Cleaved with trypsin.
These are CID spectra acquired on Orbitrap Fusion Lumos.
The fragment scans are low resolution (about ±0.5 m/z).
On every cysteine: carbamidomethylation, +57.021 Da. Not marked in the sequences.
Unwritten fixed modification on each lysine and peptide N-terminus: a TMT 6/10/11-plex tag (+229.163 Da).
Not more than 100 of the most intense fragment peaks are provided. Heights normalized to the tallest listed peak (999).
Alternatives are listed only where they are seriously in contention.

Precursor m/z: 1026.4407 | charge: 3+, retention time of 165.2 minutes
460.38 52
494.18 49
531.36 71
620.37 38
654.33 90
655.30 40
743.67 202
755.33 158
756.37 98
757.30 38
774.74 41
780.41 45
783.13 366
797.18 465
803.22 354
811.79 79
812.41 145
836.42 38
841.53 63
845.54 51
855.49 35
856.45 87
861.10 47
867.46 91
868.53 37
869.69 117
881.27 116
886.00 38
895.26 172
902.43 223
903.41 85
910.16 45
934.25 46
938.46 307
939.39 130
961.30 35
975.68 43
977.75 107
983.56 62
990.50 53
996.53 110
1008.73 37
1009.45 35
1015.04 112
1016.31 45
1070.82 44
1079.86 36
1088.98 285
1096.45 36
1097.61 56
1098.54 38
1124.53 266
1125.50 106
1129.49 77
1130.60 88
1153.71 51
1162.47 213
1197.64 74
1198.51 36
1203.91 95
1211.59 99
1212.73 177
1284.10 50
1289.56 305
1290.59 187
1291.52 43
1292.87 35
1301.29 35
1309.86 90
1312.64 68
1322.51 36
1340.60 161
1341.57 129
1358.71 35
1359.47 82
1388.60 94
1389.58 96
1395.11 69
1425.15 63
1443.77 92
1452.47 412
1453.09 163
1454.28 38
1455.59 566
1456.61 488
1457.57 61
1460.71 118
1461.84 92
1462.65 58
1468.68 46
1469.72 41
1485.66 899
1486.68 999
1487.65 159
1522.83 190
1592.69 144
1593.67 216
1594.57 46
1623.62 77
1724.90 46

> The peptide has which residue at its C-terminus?
Residue: arginine (R).

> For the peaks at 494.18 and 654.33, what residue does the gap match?
Here the gap is 160.15, a match for cysteine (C) with carbamidomethylation with its residue mass of 160.03.

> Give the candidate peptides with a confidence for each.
{"MVCCSAWSEDHPVCNLFTCGFDR": "secure, 99%"}

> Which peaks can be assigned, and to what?
460.38,b2+
494.18,y4+
620.37,b3+
654.33,y5+
655.30,y5+ 13C
743.67,y12++
755.33,y6+
756.37,y6+ 13C
780.41,b4+
797.18,b11++
811.79,y13++
836.42,b12-H2O++
845.54,b12++
867.46,b5+
868.53,b5+ 13C
869.69,y14++
895.26,b13++
902.43,y7+
903.41,y7+ 13C
938.46,b6+
939.39,b6+ 13C
977.75,y16++
1124.53,b7+
1125.50,b7+ 13C
1129.49,y9+
1162.47,b17++
1211.59,b8+
1212.73,b18++
1289.56,y10+
1290.59,y10+ 13C
1309.86,y21++
1322.51,b9-H2O+
1340.60,b9+
1341.57,b9+ 13C
1359.47,y22++
1388.60,y11+
1389.58,y11+ 13C
1452.47,b22++
1455.59,b10+
1456.61,b10+ 13C
1468.68,y12-NH3+
1469.72,y12-NH3+ 13C
1485.66,y12+
1486.68,y12+ 13C
1592.69,b11+

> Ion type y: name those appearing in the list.
y4, y5, y6, y7, y9, y10, y11, y12, y13, y14, y16, y21 and y22.

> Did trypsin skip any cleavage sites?
None.

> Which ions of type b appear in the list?
b2, b3, b4, b5, b6, b7, b8, b9, b10, b11, b12, b13, b17, b18 and b22.